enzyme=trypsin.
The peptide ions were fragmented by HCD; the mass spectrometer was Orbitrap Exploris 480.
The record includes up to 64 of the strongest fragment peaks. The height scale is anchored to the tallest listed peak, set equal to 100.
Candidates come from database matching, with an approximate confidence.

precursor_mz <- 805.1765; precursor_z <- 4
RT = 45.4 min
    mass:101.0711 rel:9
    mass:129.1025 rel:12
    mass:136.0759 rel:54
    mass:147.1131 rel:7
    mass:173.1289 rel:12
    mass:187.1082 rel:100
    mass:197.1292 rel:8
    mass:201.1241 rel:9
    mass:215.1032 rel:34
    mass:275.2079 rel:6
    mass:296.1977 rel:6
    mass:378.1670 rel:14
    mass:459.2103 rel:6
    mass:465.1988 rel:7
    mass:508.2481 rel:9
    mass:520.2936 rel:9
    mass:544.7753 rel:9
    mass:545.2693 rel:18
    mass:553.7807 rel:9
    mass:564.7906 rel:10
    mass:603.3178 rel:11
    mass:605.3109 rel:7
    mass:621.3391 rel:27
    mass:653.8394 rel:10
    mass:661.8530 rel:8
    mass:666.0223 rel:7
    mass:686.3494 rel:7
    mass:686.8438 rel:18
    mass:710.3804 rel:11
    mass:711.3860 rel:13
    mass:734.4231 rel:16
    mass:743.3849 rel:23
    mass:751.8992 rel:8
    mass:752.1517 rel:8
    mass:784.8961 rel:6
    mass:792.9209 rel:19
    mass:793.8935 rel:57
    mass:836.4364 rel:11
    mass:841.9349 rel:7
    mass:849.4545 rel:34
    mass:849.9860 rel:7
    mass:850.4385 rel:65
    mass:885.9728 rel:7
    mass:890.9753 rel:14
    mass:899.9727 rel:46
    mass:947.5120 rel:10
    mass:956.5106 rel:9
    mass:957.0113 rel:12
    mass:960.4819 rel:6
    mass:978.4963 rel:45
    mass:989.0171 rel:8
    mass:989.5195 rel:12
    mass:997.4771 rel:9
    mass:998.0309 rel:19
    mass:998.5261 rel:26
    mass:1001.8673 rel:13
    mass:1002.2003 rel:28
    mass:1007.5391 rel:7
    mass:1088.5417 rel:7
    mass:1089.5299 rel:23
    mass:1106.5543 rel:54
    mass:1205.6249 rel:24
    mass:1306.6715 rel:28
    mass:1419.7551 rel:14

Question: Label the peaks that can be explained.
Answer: y(1) 147.1131; y(2) 275.2079; y(4) 520.2936; y(5) 621.3391; y(6) 734.4231; y(7) 849.4545; y(8) 978.4963; y(9) 1106.5543; y(9)++ 553.7807; y(10) 1205.6249; y(10)++ 603.3178; y(11) 1306.6715; y(11)++ 653.8394; y(12) 1419.7551; y(12)++ 710.3804; y(17)++ 989.0171; y(25)+++ 947.5120; y(26)+++ 1001.8673; b(2) 215.1032; b(3) 378.1670; b(4) 465.1988; b(9)++ 508.2481; b(10)++ 564.7906; b(14)++ 793.8935; b(15)++ 850.4385; b(16)++ 899.9727; b(17)++ 956.5106; y(1)-H2O 129.1025; y(8)-H2O 960.4819; y(9)-H2O 1088.5417; y(9)-NH3 1089.5299; y(9)-H2O++ 544.7753; y(9)-NH3++ 545.2693; b(9)-H2O 997.4771; b(18)-H2O++ 998.0309; b(18)-NH3++ 998.5261; a(2) 187.1082; internal-TV-CO 173.1289; internal-TV 201.1241; internal-IETD 459.2103; imm(Q) 101.0711; imm(Y) 136.0759; b(17)++ 13C 957.0113; y(17)++ 13C 989.5195; y(26)+++ 13C 1002.2003

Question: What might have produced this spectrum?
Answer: DVYSGLDKHLIETDLVLTVQEDITNMKK
Probability correct: 99%

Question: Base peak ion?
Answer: What appears at m/z 187.1082 is a(2), namely the first 2 residues (DV), charge 1+, minus CO.

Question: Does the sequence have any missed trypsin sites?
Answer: After K8 and K27; 2 in total.